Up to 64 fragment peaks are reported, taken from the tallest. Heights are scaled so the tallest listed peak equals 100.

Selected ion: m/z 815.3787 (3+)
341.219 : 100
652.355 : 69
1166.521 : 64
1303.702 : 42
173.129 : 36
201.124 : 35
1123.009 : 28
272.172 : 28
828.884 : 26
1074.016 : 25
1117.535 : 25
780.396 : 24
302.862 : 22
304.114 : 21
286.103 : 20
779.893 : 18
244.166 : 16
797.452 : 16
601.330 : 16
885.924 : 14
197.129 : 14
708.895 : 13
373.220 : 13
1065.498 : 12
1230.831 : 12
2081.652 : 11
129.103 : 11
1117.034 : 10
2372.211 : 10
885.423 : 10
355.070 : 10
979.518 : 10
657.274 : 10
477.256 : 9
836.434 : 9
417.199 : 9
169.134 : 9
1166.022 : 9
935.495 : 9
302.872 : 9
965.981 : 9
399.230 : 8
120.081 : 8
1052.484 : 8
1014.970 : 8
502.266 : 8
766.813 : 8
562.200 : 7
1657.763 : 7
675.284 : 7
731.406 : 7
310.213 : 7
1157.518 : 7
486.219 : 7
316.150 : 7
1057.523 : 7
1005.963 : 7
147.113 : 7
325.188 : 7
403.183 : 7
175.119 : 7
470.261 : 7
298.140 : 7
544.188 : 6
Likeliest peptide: ISDTEELPEFKS[+79.9663]FEELEPPK
Posterior probability: 0.99
Mods: phosphorylation on S12
Chemical formula: C107H163N22O41P
Monoisotopic mass: 2443.1084 Da
Backbone bonds with an ion: 11 of 19
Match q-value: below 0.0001
From protein: Phosphorylase b kinase regulatory subunit beta (PHKB, Q93100)
Residues: 673-692
Species: Homo sapiens
Measured neutral mass: 2443.114 Da
Residues whose order the peaks leave open: E9-L16
Peak identities: 120.081 Imm-F, 129.103 y1-H2O, 147.113 y1, 173.129 a2, 201.124 b2, 244.166 y2, 286.103 internal-SDT-H2O, 298.140 b3-H2O, 304.114 internal-SDT, 316.150 b3, 341.219 y3, 417.199 b4, 470.261 y4, 502.266 internal-PEFK, 657.274 b6-H2O, 675.284 b6, 779.893 y13-H3PO4^2+, 780.396 y13-H3PO4^2+ isotope, 828.884 y13^2+, 836.434 y14-H3PO4^2+, 885.423 b8, 1057.523 y9-H3PO4, 1117.034 y19-H3PO4^2+, 1117.535 y19-H3PO4^2+ isotope, 1166.022 y19^2+

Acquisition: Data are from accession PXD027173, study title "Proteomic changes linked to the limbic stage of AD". Material from Homo sapiens was analysed. Experimental condition: material: brain tissue, entorhinal cortex; clinical group: Alzheimer's disease (Braak stage III-IV); extract: Fe(III)-IMAC phosphopeptide enrichment. The sample was digested using trypsin. The instrument was Q Exactive HF, and the fragmentation method was HCD.